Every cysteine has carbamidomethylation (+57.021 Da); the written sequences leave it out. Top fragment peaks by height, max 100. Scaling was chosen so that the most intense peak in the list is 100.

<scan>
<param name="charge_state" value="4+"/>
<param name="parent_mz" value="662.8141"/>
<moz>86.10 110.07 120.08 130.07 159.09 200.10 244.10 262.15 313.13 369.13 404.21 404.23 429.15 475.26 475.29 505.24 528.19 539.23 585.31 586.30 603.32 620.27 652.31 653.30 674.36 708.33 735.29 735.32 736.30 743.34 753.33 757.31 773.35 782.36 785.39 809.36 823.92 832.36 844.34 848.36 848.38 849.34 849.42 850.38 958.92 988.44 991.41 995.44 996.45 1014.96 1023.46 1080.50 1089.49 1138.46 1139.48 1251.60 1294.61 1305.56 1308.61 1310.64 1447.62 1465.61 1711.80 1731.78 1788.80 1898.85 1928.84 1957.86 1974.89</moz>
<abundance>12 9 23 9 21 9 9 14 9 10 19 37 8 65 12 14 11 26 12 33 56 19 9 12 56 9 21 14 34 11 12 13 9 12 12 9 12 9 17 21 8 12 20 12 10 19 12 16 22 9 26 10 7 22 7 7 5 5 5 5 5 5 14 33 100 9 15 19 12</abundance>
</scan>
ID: HADNTLTFGPRDGYADGWAQAGTAR
Confidence: 90%
Elemental formula: C114H166N36O38
Monoisotopic mass: 2647.2164 Da
Error: +4.1 ppm
Protein match: Large ribosomal subunit protein uL6 (rplF, P0AG57)
Observed mass: 2647.227 Da
Fragment matches: 86.10 = imm. L/I, 110.07 = imm. H, 120.08 = imm. F, 159.09 = imm. W, 404.21 = b11 3+, 404.23 = y4, 475.26 = y5, 539.23 = b5, 585.31 = y6-H2O, 586.30 = y6-NH3, 603.32 = y6, 652.31 = b6, 653.30 = y13-H2O 2+, 674.36 = y7, 773.35 = b14 2+, 1014.96 = b19-NH3 2+, 1023.46 = b19 2+, 1308.61 = b12-NH3, 1731.78 = b16, 1788.80 = b17, 1957.86 = b18-NH3, 1974.89 = b18

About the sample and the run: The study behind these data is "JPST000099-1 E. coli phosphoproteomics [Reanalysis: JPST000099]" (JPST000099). The sample originates from Escherichia coli. Conditions of this sample: extract: phosphopeptide enrichment. The digest was prepared with trypsin. Instrument = TripleTOF 5600.